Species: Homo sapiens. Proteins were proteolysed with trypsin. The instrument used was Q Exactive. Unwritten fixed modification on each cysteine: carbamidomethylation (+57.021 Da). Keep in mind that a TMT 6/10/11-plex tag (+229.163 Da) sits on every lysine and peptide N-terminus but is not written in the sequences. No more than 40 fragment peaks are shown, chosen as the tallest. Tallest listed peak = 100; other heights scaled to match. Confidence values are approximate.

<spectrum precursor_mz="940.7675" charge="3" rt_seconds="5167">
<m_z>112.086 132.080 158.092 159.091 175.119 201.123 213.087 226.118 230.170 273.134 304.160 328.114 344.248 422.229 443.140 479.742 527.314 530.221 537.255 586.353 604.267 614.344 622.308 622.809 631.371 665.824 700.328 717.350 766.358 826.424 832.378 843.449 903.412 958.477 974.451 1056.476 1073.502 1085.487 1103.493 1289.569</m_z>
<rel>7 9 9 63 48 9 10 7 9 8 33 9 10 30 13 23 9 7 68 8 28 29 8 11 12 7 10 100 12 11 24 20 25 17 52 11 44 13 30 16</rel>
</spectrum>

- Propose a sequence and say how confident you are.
  RSASPDDDLGSSNWEAADLGNEER 99%

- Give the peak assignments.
    175.119 y1
  304.160 y2
  604.267 y5
  717.350 y6
  832.378 y7
  903.412 y8
  974.451 y9
  1103.493 y10
  1289.569 y11
  631.371 b4
  843.449 b6
  422.229 b6++
  958.477 b7
  479.742 b7++
  1073.502 b8
  537.255 b8++
  622.308 b10++
  665.824 b11++
  766.358 b13++
  158.092 y1-NH3
  530.221 y4-NH3
  700.328 y6-NH3
  1085.487 y10-H2O
  527.314 b3-NH3
  614.344 b4-NH3
  826.424 b6-NH3
  1056.476 b8-NH3
  213.087 internal PD
  328.114 internal PDD
  443.140 internal PDDD
  112.086 Imm-R-NH3
  159.091 Imm-W
  230.170 tag ion
  622.809 b10++ 13C

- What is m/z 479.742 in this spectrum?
  m/z 479.742 is b7++: the first 7 residues (RSASPDD), charge 2+.

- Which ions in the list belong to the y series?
  y1, y2, y5, y6, y7, y8, y9, y10 and y11.